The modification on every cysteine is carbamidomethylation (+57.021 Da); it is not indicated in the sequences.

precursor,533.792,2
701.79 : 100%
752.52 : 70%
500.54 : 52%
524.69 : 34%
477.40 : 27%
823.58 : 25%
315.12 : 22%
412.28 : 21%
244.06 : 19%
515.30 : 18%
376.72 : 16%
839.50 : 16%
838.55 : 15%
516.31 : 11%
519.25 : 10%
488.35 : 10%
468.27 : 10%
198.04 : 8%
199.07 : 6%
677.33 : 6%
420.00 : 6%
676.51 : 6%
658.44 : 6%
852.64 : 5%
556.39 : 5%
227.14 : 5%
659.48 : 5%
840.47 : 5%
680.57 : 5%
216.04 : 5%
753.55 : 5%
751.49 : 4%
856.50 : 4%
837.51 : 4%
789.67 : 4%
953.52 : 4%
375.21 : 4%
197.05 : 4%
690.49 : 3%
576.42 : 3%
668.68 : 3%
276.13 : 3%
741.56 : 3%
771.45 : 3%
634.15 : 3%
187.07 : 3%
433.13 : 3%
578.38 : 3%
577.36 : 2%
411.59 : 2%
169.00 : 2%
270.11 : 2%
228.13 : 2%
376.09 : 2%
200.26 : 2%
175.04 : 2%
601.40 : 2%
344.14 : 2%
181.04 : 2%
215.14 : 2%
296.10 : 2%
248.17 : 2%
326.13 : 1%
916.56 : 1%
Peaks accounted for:
y4: 556.39
y6 +PV: 752.52
y6²⁺: 376.72
y7 +A: 823.58
b2 +GW: 244.06
b3 +A: 315.12
b4 +P: 412.28
b6 +VF: 658.44
b7 +L: 771.45
precursor-H2O²⁺: 524.69
Best hit: GWAPVFLDR(+6) (0.99)
Modified residues: a heavy SILAC label on R9
Chemical formula: C45[13C]6H73N13O12
Matched intensity: 34%
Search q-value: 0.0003
Source protein: Cytosolic Fe-S cluster assembly factor NUBP2 (NUBP2, Q9Y5Y2)
Protein positions: 75-83
Neutral mass: 1065.569 Da

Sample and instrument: organism=Homo sapiens. The sample: strain: Flp-In T-REx 293; material: cells; time: 3 h induction. Protein digestion was performed with trypsin. Instrument: LTQ Orbitrap Elite. Fragment masses are of low resolution, good to about 0.5 m/z.